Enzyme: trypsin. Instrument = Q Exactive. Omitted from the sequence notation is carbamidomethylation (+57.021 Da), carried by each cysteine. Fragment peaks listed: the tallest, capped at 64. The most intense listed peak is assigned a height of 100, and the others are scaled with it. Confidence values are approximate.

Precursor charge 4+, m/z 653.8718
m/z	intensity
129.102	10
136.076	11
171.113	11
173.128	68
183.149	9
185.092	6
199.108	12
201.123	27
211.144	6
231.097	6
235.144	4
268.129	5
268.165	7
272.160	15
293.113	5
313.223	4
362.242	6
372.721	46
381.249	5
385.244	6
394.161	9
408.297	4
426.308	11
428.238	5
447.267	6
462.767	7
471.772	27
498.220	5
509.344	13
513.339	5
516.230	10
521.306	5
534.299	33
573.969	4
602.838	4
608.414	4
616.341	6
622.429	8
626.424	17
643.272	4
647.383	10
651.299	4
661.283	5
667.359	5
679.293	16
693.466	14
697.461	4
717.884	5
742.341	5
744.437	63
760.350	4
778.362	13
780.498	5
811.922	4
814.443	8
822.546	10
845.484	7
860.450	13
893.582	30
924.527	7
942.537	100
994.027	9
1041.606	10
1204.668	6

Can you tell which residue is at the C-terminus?
Residue: lysine (K).

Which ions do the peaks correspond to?
447.267  y4
534.299  y5 +S
647.383  y6 +I
744.437  y7 +P
372.721  y7++
845.484  y8 +T
942.537  y9 +P
471.772  y9++
1041.606  y10 +V
521.306  y10++
1204.668  y11 +Y
602.838  y11++
667.359  y12++ +E
717.884  y13++ +T
811.922  y15++ +ST
860.450  y16++ +P
573.969  y16+++
994.027  y19++ +PVA
201.123  b2 +TV
272.160  b3 +A
385.244  b4 +L
513.339  b5 +K
626.424  b6 +L
362.242  b7++ +P
822.546  b8 +V
893.582  b9 +A
129.102  y1-H2O
924.527  y9-H2O
462.767  y9-H2O++
608.414  b6-H2O
173.128  a2
171.113  internal VA
183.149  internal LP-CO
185.092  internal PS
199.108  internal PT
211.144  internal LP
231.097  internal TE
268.165  internal PVA
293.113  internal EY
313.223  internal ALK
381.249  internal LPVA
394.161  internal TEY
426.308  internal ALKL
516.230  internal PSTTE
679.293  internal PSTTEY
136.076  Imm-Y

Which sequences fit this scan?
TVALKLPVAPSTTEYVPTPISGSRK (99%)

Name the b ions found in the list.
b2, b3, b4, b5, b6, b7, b8 and b9.

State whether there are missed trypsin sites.
Missed after K5 and R24; count 2.